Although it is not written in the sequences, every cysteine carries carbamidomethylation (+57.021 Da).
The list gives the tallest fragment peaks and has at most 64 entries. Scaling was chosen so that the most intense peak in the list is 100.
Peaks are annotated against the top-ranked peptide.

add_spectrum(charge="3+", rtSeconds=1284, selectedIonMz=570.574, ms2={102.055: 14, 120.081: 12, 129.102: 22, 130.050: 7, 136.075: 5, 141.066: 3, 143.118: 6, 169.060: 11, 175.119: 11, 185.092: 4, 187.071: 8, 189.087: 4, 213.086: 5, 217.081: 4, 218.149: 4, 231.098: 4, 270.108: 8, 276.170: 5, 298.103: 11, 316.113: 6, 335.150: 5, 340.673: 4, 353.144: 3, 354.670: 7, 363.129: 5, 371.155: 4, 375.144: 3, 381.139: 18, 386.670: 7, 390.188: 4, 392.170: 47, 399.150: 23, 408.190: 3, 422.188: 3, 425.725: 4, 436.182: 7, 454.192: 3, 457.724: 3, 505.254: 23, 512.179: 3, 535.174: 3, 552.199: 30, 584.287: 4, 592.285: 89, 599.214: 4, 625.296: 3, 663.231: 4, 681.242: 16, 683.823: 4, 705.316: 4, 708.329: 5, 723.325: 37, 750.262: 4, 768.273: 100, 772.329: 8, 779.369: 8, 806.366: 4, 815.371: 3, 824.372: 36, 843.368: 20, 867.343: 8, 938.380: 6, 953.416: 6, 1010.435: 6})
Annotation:
175.119,y1 +R
335.150,y2 +C
392.170,y3 +G
552.199,y4 +C
681.242,y5 +E
768.273,y6 +S
867.343,y7 +V
938.380,y8 +A
276.170,b2 +FK
625.296,b5 +YEG
772.329,b6 +M[Oxidation]
386.670,b6^2
843.368,b7 +A
422.188,b7^2
375.144,y3-NH3
535.174,y4-NH3
663.231,y5-H2O
750.262,y6-H2O
708.329,b6-CH4SO
779.369,b7-CH4SO
815.371,a7
169.060,EG-H2O internal
187.071,EG internal
189.087,SE-CO internal
217.081,SE internal
102.055,immonium E
120.081,immonium F
136.075,immonium Y
What it could be:
1) FKYEGM[Oxidation]AVSECGCR: 99%
Modified residues: oxidation on M6 | Formula: C70H108N20O24S3 | Calculated mass: 1708.7007 Da | Explained intensity: 48% | Bonds covered: 10 of 13 | From protein: Bone morphogenetic protein 10 (BMP10, O95393) | Protein positions: 411-424 | Order taken from the database: F1-K2, Y3-G5

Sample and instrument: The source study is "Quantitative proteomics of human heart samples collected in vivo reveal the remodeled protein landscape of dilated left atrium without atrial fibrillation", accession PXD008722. Taxonomy: Homo sapiens. Proteins were digested with trypsin. For these measurements the instrument was Q Exactive and fragmentation was done by HCD.